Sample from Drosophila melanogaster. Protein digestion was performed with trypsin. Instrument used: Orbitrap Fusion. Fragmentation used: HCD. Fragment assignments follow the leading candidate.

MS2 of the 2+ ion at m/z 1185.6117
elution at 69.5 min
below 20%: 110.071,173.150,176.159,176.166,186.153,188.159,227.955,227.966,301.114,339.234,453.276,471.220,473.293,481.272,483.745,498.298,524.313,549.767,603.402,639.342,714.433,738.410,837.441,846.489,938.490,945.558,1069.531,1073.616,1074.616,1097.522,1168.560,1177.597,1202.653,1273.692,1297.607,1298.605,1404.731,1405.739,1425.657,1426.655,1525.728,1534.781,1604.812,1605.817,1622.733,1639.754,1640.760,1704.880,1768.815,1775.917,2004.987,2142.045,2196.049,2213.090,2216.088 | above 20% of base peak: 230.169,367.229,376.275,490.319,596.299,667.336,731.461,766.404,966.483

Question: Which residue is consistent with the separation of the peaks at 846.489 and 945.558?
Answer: Measured gap 99.069 versus residue mass 99.068: a match to valine (V).

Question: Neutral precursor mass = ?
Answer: By the relation M = (m/z − 1.00728) × 2, M is 2369.209 Da.

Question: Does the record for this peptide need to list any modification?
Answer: Yes, this peptide has a TMT 6/10/11-plex tag on the N-terminus and a TMT 6/10/11-plex tag on K17.

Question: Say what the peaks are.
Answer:
y1 +K[TMT6plex]	376.275
y2 +N	490.319
y3 +L	603.402
y4 +Q	731.461
y5 +D	846.489
y6 +V	945.558
y7 +Q	1073.616
y8 +E	1202.653
y9 +A	1273.692
y10 +M	1404.731
y12 +AE	1604.812
b1 +[TMT6plex]-H	367.229
b2 +N	481.272
b3 +D	596.299
b4 +A	667.336
b5 +V	766.404
b6 +A	837.441
b7 +E	966.483
b8 +M	1097.522
b9 +A	1168.560
b10 +E	1297.607
b11 +Q	1425.657
b13 +VD	1639.754
y2-NH3	473.293
y4-NH3	714.433
b13-NH3	1622.733
a1	339.234
a2	453.276
a4	639.342
a5	738.410
a7	938.490
a8	1069.531
internal NDA	301.114
internal QVDQ	471.220
immonium H	110.071
whole tag	230.169
b10 isotope	1298.605
y10 isotope	1405.739
b11 isotope	1426.655

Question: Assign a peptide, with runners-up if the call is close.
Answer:
1) [TMT6plex]-HNDAVAEMAEQVDQLNK[TMT6plex] (confidence 0.99)

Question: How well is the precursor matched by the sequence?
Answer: With a calculated m/z of 1185.6098, the error comes to +1.6 ppm.